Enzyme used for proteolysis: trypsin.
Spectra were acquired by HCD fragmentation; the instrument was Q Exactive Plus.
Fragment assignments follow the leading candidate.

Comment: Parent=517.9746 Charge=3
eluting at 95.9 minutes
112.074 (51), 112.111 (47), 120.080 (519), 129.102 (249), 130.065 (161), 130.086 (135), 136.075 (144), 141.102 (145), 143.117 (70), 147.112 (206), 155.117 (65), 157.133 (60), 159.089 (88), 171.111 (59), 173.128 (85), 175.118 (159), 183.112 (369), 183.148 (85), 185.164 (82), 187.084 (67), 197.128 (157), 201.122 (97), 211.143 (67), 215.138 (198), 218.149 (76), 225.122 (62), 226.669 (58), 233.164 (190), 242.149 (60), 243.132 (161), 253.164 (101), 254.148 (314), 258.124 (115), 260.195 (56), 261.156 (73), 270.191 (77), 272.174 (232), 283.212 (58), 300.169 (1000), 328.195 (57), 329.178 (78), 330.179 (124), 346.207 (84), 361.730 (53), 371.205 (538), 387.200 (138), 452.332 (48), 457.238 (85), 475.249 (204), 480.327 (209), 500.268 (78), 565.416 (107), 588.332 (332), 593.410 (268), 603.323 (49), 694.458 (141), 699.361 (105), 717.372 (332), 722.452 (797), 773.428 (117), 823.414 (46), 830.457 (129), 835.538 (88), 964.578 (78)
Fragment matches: y1 +K = 147.112 | y2 +A = 218.149 | y3 +Q = 346.207 | y4 +E = 475.249 | y5 +I = 588.332 | y6 +E = 717.372 | y7 +I = 830.457 | b2 +LR = 270.191 | b4 +PL = 480.327 | b5 +L = 593.410 | b6 +E = 722.452 | b6 2+ = 361.730 | b7 +I = 835.538 | b8 +E = 964.578 | y1-H2O = 129.102 | y1-NH3 = 130.086 | y2-NH3 = 201.122 | y3-H2O = 328.195 | y3-NH3 = 329.178 | y4-H2O = 457.238 | y6-H2O = 699.361 | b2-NH3 = 253.164 | b3-H2O 2+ = 175.118 | a4 = 452.332 | a5 = 565.416 | a6 = 694.458
Plausible peptides: {"LRPLLEIEIEQAK": "confident, 99%"}
Formula: C70H122N18O21; Intensity explained: 42%; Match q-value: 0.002; Measured neutral mass: 1550.902 Da; Residues the ladder does not order: L1-R2, P3-L4